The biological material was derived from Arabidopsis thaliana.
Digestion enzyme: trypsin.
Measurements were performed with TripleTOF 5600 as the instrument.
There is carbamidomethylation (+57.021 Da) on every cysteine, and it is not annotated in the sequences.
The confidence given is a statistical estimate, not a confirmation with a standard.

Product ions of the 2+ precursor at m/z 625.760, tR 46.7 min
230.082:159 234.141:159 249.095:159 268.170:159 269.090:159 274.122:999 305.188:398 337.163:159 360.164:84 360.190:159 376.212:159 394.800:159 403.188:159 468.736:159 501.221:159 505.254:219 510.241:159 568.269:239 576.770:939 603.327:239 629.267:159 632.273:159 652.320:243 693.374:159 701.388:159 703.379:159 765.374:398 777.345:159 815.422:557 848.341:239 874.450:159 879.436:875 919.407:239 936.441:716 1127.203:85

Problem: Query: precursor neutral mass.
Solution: 1249.505 Da; that is (m/z − 1.00728) times 2.

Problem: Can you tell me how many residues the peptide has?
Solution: A total of 11 residues.

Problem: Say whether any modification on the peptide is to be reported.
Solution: Yes, the peptide has phosphorylation on S1 and oxidation on M6.

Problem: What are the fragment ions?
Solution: y(2) at 234.141 | y(3) at 305.188 | y(4) at 376.212 | y(5) at 505.254 | y(7) at 765.374 | y(8) at 879.436 | y(9) at 936.441 | y(8)-CH4SO at 815.422 | b(3)-H3PO4 at 274.122 | b(8)-H3PO4 at 848.341 | b(9)-H3PO4 at 919.407 | precursor-H3PO4²⁺ at 576.770

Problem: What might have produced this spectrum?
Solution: S(ph)FGNLM(ox)EAASK
Conf.: 99%

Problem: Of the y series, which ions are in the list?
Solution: y2, y3, y4, y5, y7, y8 and y9.

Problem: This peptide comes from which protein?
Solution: Protein OXIDATIVE STRESS 3 LIKE 6 (O3L6, Q945P6), residues 121 to 131; it is shared, with other genes numbering 1.